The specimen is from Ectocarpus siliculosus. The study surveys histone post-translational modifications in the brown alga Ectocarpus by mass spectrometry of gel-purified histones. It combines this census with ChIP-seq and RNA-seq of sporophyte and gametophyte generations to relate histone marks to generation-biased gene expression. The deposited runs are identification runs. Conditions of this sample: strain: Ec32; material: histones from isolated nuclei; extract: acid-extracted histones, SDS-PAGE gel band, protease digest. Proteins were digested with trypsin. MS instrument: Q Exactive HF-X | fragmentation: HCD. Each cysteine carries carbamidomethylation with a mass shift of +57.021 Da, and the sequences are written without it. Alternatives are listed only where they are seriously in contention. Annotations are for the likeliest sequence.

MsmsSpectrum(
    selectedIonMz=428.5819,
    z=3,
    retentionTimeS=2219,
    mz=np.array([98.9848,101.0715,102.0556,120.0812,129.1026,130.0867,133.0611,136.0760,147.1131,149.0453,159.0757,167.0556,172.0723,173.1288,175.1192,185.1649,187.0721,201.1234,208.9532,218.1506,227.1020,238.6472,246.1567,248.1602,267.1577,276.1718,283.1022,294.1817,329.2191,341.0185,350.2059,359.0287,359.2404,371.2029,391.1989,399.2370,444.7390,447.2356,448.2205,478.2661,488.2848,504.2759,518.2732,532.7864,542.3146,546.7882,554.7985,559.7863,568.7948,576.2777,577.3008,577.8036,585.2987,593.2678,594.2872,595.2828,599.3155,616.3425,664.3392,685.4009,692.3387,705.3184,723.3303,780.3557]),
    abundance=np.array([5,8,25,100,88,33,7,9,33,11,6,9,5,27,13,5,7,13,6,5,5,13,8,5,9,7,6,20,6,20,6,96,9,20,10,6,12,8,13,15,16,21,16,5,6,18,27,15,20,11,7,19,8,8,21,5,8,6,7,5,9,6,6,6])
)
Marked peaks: 175.12 (y(1) +R), 246.16 (y(2) +A), 359.24 (y(3) +I), 488.28 (y(4) +E), 616.34 (y(5) +Q), 478.27 (y(8)++ +PQ[Deamidated]L), 542.31 (y(9)++ +K), 201.12 (b(2) +TV), 329.22 (b(3) +K), 599.32 (y(5)-NH3), 173.13 (a(2)), 101.07 (imm. Q), 102.06 (imm. E)
Assignment: TVKPQ[Deamidated]LQEIAR
Confidence: good, 85%
Also possible: none found
Modified residues: deamidation on Q5
Monoisotopic mass: 1282.7245 Da
Matched intensity: 16%
Cleavages seen: 7 of 10
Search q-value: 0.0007
Protein: PsbP C-terminal domain-containing protein (Esi_0368_0002, D8LLI1)
Protein positions: 278-288
Observed mass: 1282.724 Da